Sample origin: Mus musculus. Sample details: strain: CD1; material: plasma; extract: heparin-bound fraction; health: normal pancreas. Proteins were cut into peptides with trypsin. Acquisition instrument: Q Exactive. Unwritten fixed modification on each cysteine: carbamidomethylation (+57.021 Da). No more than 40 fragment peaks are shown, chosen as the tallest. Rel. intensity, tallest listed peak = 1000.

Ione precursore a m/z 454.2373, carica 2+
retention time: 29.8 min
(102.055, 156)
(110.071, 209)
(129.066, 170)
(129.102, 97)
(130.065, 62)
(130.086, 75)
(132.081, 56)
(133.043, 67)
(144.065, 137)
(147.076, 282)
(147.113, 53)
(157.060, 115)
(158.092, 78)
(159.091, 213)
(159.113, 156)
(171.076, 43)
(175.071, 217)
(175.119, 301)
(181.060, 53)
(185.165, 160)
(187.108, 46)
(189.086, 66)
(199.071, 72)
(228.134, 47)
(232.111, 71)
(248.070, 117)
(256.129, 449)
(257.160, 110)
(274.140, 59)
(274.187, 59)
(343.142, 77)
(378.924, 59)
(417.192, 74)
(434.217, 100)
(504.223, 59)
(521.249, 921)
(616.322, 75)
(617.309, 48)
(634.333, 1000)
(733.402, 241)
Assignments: 175.119 y1, 274.187 y2, 434.217 y3, 521.249 y4, 634.333 y5, 733.402 y6, 175.071 b2, 274.140 b3, 158.092 y1-NH3, 257.160 y2-NH3, 417.192 y3-NH3, 504.223 y4-NH3, 616.322 y5-H2O, 617.309 y5-NH3, 157.060 b2-H2O, 256.129 b3-H2O, 147.076 a2, 159.113 SV-CO internal, 187.108 SV internal, 248.070 SC internal, 133.043 immonium C(cam)
Matches:
1. SSVLSCVR 0.99
Modifications: only the fixed ones
Elemental formula: C36H66N12O13S
Matched intensity: 71%
Organism: Mus musculus
Neutral mass: 906.460 Da
Order taken from the database: none